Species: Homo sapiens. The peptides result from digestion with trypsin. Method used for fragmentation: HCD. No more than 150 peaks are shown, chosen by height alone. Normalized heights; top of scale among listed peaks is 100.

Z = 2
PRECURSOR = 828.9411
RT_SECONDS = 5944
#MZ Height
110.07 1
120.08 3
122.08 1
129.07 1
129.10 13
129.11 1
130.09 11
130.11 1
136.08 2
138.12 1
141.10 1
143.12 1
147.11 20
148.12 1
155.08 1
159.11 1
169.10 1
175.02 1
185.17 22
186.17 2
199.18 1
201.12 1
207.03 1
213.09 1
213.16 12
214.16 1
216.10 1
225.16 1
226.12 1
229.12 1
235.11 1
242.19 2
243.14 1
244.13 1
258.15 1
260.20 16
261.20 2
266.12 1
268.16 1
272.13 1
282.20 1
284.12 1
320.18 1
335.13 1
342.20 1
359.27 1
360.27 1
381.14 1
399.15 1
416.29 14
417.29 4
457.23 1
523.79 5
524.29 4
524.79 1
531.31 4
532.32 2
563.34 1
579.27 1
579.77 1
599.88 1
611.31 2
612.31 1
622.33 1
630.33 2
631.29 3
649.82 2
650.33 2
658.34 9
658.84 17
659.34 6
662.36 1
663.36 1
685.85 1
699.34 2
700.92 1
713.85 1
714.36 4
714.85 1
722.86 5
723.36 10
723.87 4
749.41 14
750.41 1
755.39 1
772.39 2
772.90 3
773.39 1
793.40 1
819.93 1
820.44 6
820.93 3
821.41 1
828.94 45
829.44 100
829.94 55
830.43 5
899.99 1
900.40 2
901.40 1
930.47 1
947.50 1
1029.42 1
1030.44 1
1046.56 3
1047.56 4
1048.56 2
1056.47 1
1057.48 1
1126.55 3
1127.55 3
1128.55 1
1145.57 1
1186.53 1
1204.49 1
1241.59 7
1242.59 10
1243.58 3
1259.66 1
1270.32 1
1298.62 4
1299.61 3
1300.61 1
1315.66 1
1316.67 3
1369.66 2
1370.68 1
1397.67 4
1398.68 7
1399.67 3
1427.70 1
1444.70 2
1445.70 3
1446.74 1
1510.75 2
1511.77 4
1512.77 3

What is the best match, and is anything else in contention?
LVEGPDVREMN[Deamidated]GVLK
Confidence in the match: secure

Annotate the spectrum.
y1 147.11, y2 260.20, y3 359.27, y4 416.29, y5 531.31, y6 662.36, y8 947.50, y9 1046.56, y9++ 523.79, y12 1315.66, y12++ 658.34, y13 1444.70, y13++ 722.86, y14++ 772.39, b2 213.16, b3 342.20, b6 611.31, b10 1126.55, b11 1241.59, b12 1298.62, b13 1397.67, b13++ 699.34, b14 1510.75, y1-H2O 129.10, y1-NH3 130.09, y2-H2O 242.19, y8-NH3 930.47, y12-NH3++ 649.82, y13-NH3 1427.70, y13-H2O++ 713.85, y13-NH3++ 714.36, a2 185.17, prec-H2O++ 819.93, prec-NH3++ 820.44, prec++ 828.94, GP internal 155.08, VE-CO internal 201.12, PD internal 213.09, VE internal 229.12, EGP-H2O internal 266.12, N[Deamidated]GV internal 272.13, EGP internal 284.12, EGPD internal 399.15, y1-H2O 13C 130.11, y1 13C 148.12, a2 13C 186.17, b2 13C 214.16, y2 13C 261.20, y4 13C 417.29, y9++ 13C 524.29, y9++ 13C2 524.79, y5 13C 532.32, b6 13C 612.31, y12-NH3++ 13C 650.33, y13-NH3++ 13C 714.85, y14++ 13C 772.90, y9 13C 1047.56, y9 13C2 1048.56, b10 13C 1127.55, b10 13C2 1128.55, b11 13C 1242.59, b11 13C2 1243.58

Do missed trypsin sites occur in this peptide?
Missed cleavages: 1; C-terminal to R8.

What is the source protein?
Malonyl-CoA decarboxylase, mitochondrial (MLYCD, O95822), residues 169 to 183.

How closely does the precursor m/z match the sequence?
The calculated m/z is 828.9349, so the error is +7.5 ppm.